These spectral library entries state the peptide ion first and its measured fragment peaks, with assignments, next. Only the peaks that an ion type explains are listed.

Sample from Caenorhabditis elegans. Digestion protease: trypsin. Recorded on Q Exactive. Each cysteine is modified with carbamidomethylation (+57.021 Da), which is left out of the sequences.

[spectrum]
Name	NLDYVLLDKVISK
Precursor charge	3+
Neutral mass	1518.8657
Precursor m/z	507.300
mass INTENSITY Ion
129.10 56 y1-H2O
136.08 36 Imm-Y
147.11 32 y1
200.14 100 a2
234.14 29 y2
347.23 14 y3
378.16 25 DYV internal
401.75 12 y7(2+)
446.30 16 y4
458.30 28 y8(2+)
574.39 18 y5
589.36 15 y10(2+)
646.88 22 y11(2+)
689.42 22 y6
802.50 27 y7
915.59 28 y8
1014.64 6 y9
P(correct): 0.90

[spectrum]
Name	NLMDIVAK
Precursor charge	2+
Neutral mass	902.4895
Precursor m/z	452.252
mass INTENSITY Ion
72.08 26 Imm-V
84.08 12 Imm-K-NH3
86.10 100 Imm-L/I
129.10 17 y1-H2O
200.14 43 a2
218.15 13 y2
228.13 10 b2
247.07 2 MD internal
317.22 6 y3
360.16 6 LMD internal
430.30 3 y4
545.33 12 y5
676.37 16 y6
789.45 2 y7
P(correct): 0.99

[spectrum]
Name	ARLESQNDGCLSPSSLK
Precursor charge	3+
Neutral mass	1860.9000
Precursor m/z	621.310
mass INTENSITY Ion
129.10 81 y1-H2O
133.04 13 Imm-C(cam)
147.11 52 y1
260.20 21 y2
446.24 14 y8(2+)
531.31 28 y5
618.35 100 y6
685.36 24 b6
731.44 62 y7
799.40 21 b7
948.48 25 y9
P(correct): 0.99

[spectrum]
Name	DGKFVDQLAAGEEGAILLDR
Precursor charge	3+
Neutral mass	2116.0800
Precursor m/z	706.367
mass INTENSITY Ion
175.12 57 y1
290.15 16 y2
340.26 8 ILL internal
403.23 34 y3
452.23 10 b8(2+)
516.31 44 y4
547.29 14 b5
629.40 33 y5
757.45 100 y7
790.37 36 b7
886.50 48 y8
905.47 12 b18-H2O(2+)
1072.57 37 y10
1143.59 39 y11
P(correct): 0.99

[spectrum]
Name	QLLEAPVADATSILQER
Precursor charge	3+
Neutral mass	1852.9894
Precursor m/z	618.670
mass INTENSITY Ion
169.13 12 PV-CO internal
175.12 29 y1
197.13 12 PV internal
214.15 12 a2
227.17 21 LL internal
242.15 32 b2
304.16 8 y2
314.17 8 LEA internal
338.21 7 b3-NH3
355.23 21 b3
383.19 11 PVAD internal
432.22 36 y3
454.23 12 PVADA internal
537.30 22 b5-H2O
545.30 100 y4
555.31 34 b5
641.34 21 y12-H2O(2+)
652.37 8 b6
658.39 43 y5
733.42 12 b7-H2O
745.42 84 y6
751.43 12 b7
828.46 7 y7-H2O
846.47 40 y7
917.50 12 y8
937.50 10 b9
1032.52 18 y9
1086.55 8 y10-NH3
P(correct): 0.99